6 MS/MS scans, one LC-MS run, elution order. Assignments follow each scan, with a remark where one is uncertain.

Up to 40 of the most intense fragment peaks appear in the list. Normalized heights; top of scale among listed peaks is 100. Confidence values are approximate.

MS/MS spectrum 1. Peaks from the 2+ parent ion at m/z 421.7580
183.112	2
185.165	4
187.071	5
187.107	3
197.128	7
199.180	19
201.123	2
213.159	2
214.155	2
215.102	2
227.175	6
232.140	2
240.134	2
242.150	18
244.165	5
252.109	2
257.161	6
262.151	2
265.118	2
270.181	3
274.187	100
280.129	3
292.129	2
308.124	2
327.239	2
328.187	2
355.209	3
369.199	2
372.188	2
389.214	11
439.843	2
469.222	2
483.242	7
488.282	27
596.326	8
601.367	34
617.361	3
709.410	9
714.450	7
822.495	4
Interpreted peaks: 274.19 is y2 +VR, 389.21 is y3 +D, 488.28 is y4 +V, 601.37 is y5 +L, 714.45 is y6 +L, 242.15 is b3 +GAL, 257.16 is y2-NH3, 372.19 is y3-NH3, 214.16 is a3, 185.17 is int LV-CO, 187.11 is int VD-CO, 199.18 is int LL-CO, 213.16 is int LV, 215.10 is int VD, 227.18 is int LL, 328.19 is int LVD
Possible peptides: {"GALLVDVR": "99%"}
Molecular formula: C37H67N11O11
Calculated mass: 841.5022 Da
Backbone bonds with an ion: 5 of 7
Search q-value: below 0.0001
Protein: Rhodanese domain-containing protein (CT0514, Q8KF18)

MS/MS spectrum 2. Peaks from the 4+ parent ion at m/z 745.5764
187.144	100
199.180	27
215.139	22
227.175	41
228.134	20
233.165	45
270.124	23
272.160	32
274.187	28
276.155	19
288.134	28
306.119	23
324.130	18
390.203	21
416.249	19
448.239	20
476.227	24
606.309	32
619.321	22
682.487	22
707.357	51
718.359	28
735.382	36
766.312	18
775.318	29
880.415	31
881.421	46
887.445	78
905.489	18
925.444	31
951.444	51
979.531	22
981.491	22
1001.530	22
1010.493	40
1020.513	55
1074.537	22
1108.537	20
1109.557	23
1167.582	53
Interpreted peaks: 276.16 is y2 +EK, 448.24 is y4 +TA, 606.31 is y6 +GT, 707.36 is y7 +T, 951.44 is y9 +PM[+15.9949], 476.23 is y9++, 887.45 is y9-CH4SO, 775.32 is b13-H2O++, 288.13 is a2
Possible peptides: {"EWAM[+15.9949]EHGATHYTHWFQPM[+15.9949]TGTTAEK": "60%", "something else": "40%"}

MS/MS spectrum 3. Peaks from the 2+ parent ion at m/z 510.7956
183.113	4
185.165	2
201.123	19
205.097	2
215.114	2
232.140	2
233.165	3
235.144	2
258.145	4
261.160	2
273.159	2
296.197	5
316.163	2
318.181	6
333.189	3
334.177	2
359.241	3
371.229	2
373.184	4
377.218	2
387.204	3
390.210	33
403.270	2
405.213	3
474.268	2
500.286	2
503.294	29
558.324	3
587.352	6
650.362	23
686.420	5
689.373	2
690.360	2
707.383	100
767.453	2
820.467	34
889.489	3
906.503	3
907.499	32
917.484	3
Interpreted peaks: 232.14 is y2 +GR, 333.19 is y3 +T, 390.21 is y4 +G, 503.29 is y5 +I, 650.36 is y6 +F, 707.38 is y7 +G, 820.47 is y8 +I, 907.50 is y9 +S, 201.12 is b2 +LS, 371.23 is b4 +IG, 215.11 is y2-NH3, 316.16 is y3-NH3, 373.18 is y4-NH3, 689.37 is y7-H2O, 690.36 is y7-NH3, 889.49 is y9-H2O, 183.11 is b2-H2O, 296.20 is b3-H2O, 500.29 is b5-H2O, 205.10 is int GF, 233.17 is int FI-CO, 258.15 is int SIG, 261.16 is int FI, 318.18 is int IGF, 405.21 is int SIGF
Possible peptides: {"LSIGFIGTGR": "99%"}
Molecular formula: C46H77N13O13
Calculated mass: 1019.5764 Da
Backbone bonds with an ion: 8 of 9
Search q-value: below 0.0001
Protein: Pyrroline-5-carboxylate reductase (proC, Q8KG91)

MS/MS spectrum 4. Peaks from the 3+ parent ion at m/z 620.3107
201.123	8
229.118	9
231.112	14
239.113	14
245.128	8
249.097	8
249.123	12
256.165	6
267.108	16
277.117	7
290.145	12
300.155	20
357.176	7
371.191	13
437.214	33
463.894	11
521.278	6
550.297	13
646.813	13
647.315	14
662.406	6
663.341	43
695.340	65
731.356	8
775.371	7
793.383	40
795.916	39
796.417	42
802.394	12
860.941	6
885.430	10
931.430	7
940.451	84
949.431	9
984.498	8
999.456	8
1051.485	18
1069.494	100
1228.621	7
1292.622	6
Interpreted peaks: 731.36 is y7, 802.39 is y8 +A, 949.43 is y9 +M[+15.9949], 1292.62 is y12 +PFV, 646.81 is y12++, 695.34 is y13++ +P, 256.17 is b3 +AAL, 371.19 is b4 +D, 300.16 is y5-H2O++, 357.18 is y7-H2O++, 885.43 is y9-CH4SO, 984.50 is y10-CH4SO, 1228.62 is y12-CH4SO, 663.34 is y13-CH4SO++, 793.38 is y15-H2O++, 647.32 is y12++ isotope
Possible peptides: {"AALDVPPFVM[+15.9949]AGGHASFR": "90%"}
Molecular formula: C84H127N23O23S
Calculated mass: 1857.9196 Da
Backbone bonds with an ion: 7 of 17
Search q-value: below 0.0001
Protein: Acyl-[acyl-carrier-protein]--UDP-N-acetylglucosamine O-acyltransferase (lpxA, Q8KAZ0)

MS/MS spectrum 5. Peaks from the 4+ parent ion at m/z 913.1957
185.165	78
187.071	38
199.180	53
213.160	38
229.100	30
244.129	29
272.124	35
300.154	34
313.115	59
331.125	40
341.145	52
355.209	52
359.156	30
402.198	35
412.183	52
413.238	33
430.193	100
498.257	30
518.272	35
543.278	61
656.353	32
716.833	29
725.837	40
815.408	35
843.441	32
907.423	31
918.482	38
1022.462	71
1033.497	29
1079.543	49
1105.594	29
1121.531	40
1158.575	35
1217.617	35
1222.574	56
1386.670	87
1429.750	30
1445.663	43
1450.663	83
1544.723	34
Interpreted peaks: 355.21 is y3 +HAK, 518.27 is y4 +Y, 907.42 is y7 +EM[+15.9949]I, 1022.46 is y8 +D, 1121.53 is y9 +V, 1222.57 is y10 +T, 1450.66 is y12 +PM, 725.84 is y12++, 244.13 is b3 +SGV, 359.16 is b4 +D, 430.19 is b5 +A, 543.28 is b6 +I, 656.35 is b7 +L, 843.44 is y7-CH4SO, 1158.58 is y10-CH4SO, 1386.67 is y12-CH4SO, 716.83 is y12-H2O++, 341.15 is b4-H2O, 412.18 is b5-H2O, 402.20 is a5, 185.17 is int LV-CO, 187.07 is int DA, 213.16 is int LV, 229.10 is int PM, 272.12 is int GVD, 300.15 is int DAI, 331.13 is int GDSA, 413.24 is int DAIL
Possible peptides: {"SGVDAILVGDSASNVFAGHSTTLPMTVDEM[+15.9949]IYHAK": "90%"}
Molecular formula: C158H249N41O54S2
Calculated mass: 3648.7440 Da
Backbone bonds with an ion: 12 of 34
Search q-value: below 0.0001
Protein: 3-methyl-2-oxobutanoate hydroxymethyltransferase (panB, Q8KCS2)

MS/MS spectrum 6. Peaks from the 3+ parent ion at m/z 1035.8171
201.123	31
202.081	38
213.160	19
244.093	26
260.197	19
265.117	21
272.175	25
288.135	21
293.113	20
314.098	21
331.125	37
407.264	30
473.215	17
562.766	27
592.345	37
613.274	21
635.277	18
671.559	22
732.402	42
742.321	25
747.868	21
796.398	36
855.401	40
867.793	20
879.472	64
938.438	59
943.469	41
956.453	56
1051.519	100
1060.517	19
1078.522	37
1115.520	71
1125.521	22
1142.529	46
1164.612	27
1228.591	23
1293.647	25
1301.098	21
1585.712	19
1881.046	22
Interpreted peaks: 260.20 is y2 +IK, 407.26 is y3 +F, 592.35 is y6 +GGA, 796.40 is y8 +GM[+15.9949], 943.47 is y9 +F, 1115.52 is y11 +GD, 1228.59 is y12 +L, 613.27 is b6, 742.32 is b7 +E, 855.40 is b8 +L, 956.45 is b9 +T, 1142.53 is b10 +W, 1585.71 is b14, 732.40 is y8-CH4SO, 879.47 is y9-CH4SO, 1051.52 is y11-CH4SO, 1293.65 is y13-CH4SO, 938.44 is b9-H2O, 562.77 is b10-H2O++, 201.12 is int LS, 202.08 is int SN, 244.09 is int NE, 265.12 is int EY-CO, 288.14 is int TW, 293.11 is int EY, 331.13 is int SNE
Possible peptides: {"GLSHM[+15.9949]AELTWISNEYELGDFGM[+15.9949]GGAFIK": "90%"}
Molecular formula: C139H205N33O44S2
Calculated mass: 3104.4260 Da
Backbone bonds with an ion: 13 of 27
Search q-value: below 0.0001
Protein: Sulfide-quinone reductase, putative (CT0117, Q8KG51)

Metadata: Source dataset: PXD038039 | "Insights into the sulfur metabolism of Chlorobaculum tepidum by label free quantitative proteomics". The sample was sourced from Chlorobaculum tepidum TLS. Experimental condition: material: whole cell lysate; time: 20 hours post incubation. Proteins were digested with trypsin. Tandem mass spectra were obtained by HCD.